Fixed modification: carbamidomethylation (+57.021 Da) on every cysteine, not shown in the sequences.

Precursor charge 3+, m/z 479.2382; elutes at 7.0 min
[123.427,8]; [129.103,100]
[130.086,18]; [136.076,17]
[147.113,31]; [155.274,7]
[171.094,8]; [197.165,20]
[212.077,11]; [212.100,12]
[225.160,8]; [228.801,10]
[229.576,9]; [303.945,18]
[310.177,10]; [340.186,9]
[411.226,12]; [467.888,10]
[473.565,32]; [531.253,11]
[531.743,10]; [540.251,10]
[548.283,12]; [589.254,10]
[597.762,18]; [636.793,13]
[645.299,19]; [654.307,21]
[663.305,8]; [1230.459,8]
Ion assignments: 147.113 y1 +K, 310.177 y2 +Y, 411.226 y3 +T, 548.283 y4 +H, 663.305 y5 +D, 540.251 y8(2+) +QCK, 597.762 y9(2+) +D, 654.307 y10(2+) +L, 645.299 b5, 129.103 y1-H2O, 130.086 y1-NH3, 531.253 y4-NH3, 531.743 y8-NH3(2+), 589.254 y9-NH3(2+), 225.160 b2-NH3, 340.186 b3-NH3, 636.793 b10-NH3(2+), 473.565 p-NH3(3+), 136.076 Y immonium
Proposed peptide: KLDQCKDHTYK [very high, 99%]
Modifications: only the fixed ones; Elemental formula: C61H98N18O20S; Explained intensity: 76%; Source protein: Nebulin (Neb, A0A571BF58); Species: Mus musculus; Observed mass: 1434.693 Da

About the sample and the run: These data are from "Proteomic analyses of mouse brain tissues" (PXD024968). The biological material was derived from Mus musculus. Enzyme used for proteolysis: trypsin. The instrument was Q Exactive HF, and the fragmentation method was HCD.